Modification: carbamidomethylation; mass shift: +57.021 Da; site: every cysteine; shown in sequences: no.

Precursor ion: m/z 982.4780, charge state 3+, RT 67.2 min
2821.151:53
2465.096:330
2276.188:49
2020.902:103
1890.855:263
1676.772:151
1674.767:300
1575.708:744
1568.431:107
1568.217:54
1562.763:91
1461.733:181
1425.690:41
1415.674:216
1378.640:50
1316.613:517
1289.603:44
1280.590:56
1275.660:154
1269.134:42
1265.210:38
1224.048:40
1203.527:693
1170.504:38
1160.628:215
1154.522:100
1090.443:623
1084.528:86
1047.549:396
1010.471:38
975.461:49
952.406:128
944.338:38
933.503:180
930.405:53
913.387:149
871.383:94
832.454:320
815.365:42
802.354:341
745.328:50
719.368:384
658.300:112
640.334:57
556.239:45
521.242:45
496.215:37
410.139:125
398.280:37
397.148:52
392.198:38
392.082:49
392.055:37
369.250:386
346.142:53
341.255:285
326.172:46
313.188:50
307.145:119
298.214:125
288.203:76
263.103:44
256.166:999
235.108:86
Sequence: IAAILGTGGTAESEVCVLLCQGSHDVCK, 0.99
Modifications: only the fixed ones
Chemical formula: C122H205N35O43S3
Calculated mass: 2944.4093 Da
Backbone bonds with an ion: 15 of 27
Protein: Ion-translocating oxidoreductase complex subunit B (rnfB, A0AAE6IX08)
Order taken from the database: I1-A3, L5-E12, S13-E14, D25-V26, C27-K28
Fragment annotation:
b(3) 256.166
y(13) 1575.708
y(10) 1203.527
y(9) 1090.443
y(11) 1316.613
b(4) 369.250
y(7) 802.354
y(14) 1674.767
a(4) 341.255
y(16) 1890.855
y(12) 1415.674
y(8)-17 913.387
internal AIL 298.214
y(2) 307.145
y(5) 658.300
y(24)-17^2 1280.590
y(8) 930.405
internal GSHD 397.148
y(6) 745.328
y(4) 521.242
y(23)-17^2 1224.048

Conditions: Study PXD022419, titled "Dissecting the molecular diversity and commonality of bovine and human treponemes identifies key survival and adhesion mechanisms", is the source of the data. Sample conditions: organism: Treponema phagedenis; material: cell pellet. Proteins were digested with trypsin. Which instrument? Q Exactive.